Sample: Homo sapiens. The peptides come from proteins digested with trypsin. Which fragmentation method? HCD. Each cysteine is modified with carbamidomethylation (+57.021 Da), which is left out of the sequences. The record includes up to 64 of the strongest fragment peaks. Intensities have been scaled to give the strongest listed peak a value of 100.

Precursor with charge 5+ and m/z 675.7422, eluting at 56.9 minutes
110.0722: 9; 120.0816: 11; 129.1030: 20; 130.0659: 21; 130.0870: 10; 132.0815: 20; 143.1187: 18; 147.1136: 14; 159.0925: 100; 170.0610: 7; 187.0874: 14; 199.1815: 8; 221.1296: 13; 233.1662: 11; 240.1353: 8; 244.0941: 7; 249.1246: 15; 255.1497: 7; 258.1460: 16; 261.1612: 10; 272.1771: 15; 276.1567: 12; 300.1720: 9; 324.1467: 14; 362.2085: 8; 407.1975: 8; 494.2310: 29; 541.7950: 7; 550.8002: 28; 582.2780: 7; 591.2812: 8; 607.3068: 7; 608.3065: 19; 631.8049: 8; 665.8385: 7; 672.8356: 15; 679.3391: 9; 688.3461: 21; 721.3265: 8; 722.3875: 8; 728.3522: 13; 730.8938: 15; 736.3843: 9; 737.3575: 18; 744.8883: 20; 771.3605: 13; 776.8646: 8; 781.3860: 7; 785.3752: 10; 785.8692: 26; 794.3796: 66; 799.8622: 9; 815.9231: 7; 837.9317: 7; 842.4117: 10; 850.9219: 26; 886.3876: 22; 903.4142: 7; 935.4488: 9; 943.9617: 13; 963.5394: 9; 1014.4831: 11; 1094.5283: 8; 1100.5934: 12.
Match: GIWHNYDKTFLIWINEEDHTRVISMEK
Conf.: very high
Modified residues: none
Molecular formula: C154H228N40O44S
Calculated monoisotopic mass: 3373.6554 Da
Mass error: +5.7 ppm
Bond coverage: 16 of 26
From protein: Creatine kinase S-type, mitochondrial (CKMT2, P17540)
Order taken from the database: G1-Y6, T9-F10, E17-D18, T20-I23
Matched peaks: 159.0925 is imm(W), 794.3796 is y(13)++, 494.2310 is y(4)+, 550.8002 is y(9)++, 785.8692 is y(13)-NH3++, 850.9219 is y(14)++, 886.3876 is b(7)+, 688.3461 is b(11)++, 744.8883 is b(12)++, 129.1030 is y(1)-H2O+, 143.1187 is a(2)+, 737.3575 is y(12)++, 258.1460 is y(2)-H2O+, 272.1771 is int. IW-CO, 672.8356 is y(11)++, 249.1246 is int. TF, 147.1136 is y(1)+, 324.1467 is int. WH, 943.9617 is y(15)++, 771.3605 is b(6)+, 221.1296 is int. TF-CO, 728.3522 is y(12)-H2O++, 1100.5934 is y(9)+, 276.1567 is y(2)+, 120.0816 is imm(F), 233.1662 is int. FL-CO, 1014.4831 is b(8)+, 785.3752 is y(13)-H2O++, 261.1612 is int. FL, 130.0870 is y(1)-NH3+, 842.4117 is y(14)-NH3++, 110.0722 is imm(H), 679.3391 is b(11)-H2O++, 300.1720 is int. IW, 963.5394 is y(8)+, 935.4488 is y(15)-NH3++, 407.1975 is y(3)+, 631.8049 is b(10)++, 362.2085 is int. TFL, 837.9317 is b(13)++, 541.7950 is y(9)-H2O++, 244.0941 is int. NE